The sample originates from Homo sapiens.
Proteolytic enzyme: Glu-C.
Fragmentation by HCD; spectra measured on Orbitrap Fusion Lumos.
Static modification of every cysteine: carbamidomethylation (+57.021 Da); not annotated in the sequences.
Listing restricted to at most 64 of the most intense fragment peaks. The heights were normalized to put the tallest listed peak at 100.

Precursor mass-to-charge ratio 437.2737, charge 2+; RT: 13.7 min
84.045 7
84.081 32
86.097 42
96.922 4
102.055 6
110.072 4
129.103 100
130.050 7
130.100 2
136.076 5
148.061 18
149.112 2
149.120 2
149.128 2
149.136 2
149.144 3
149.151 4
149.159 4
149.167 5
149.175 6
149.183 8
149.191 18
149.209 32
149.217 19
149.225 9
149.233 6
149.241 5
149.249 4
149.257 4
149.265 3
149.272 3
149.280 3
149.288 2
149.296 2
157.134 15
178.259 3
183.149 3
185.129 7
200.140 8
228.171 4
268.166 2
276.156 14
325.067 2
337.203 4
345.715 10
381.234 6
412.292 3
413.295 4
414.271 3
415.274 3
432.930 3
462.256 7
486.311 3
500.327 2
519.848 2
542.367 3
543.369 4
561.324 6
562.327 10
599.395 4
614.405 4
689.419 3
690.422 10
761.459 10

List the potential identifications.
1. LAKVSVKE - 98%

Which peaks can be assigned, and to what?
84.05 (E-18 immonium), 84.08 (K-17 immonium), 86.10 (L/I immonium), 102.06 (E immonium), 130.05 (y1-18), 148.06 (y1), 157.13 (a2), 185.13 (b2), 276.16 (y2), 412.29 (b4), 414.27 (internal KVSV), 462.26 (y4), 561.32 (y5), 689.42 (y6)